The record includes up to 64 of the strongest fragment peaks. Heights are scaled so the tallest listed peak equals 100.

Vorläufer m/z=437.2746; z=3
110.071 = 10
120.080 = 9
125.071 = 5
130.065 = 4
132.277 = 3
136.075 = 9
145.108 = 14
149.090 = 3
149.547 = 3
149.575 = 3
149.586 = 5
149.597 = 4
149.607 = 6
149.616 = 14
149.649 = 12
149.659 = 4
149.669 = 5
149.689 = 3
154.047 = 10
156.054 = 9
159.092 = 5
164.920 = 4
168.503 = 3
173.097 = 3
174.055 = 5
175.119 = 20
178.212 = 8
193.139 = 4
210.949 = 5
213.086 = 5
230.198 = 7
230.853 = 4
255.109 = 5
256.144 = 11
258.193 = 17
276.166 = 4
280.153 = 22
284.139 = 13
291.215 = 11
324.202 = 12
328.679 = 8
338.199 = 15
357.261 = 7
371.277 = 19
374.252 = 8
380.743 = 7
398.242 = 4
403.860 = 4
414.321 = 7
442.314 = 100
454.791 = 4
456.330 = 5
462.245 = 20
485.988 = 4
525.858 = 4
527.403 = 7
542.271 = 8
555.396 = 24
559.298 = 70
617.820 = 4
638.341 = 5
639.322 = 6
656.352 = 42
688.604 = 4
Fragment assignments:
y1 +R	175.119
y2 +T	276.166
y3 +W	462.245
y4 +P	559.298
y4 2+	280.153
y5 +P	656.352
y5 2+	328.679
b1 +(+144.10)-I	258.193
b2 +L	371.277
b3 +A	442.314
b4 +L	555.396
y4-NH3	542.271
y5-H2O	638.341
y5-NH3	639.322
a1	230.198
a3	414.321
a4	527.403
int. PW-CO	256.144
int. PW	284.139
Imm-W	159.092
tag ion	145.108
Suggested sequence: (+144.10)-ILALVPPWTR
Assignment confidence: almost certain
Modified residues: an iTRAQ 4-plex tag on the N-terminus
Calculated mass: 1308.8040 Da
Mass error: -1.5 ppm
Explained intensity: 62%
Cleavages seen: 9 of 9
Protein's organism: Mus musculus
Observed mass: 1308.802 Da

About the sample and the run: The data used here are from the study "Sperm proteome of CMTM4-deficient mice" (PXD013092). The sample under study is from Mus musculus. Sample details: material: sperm; itraq mix: Cmtm4 knockout and wild type. enzyme=trypsin. Measurements were performed with Q Exactive as the instrument.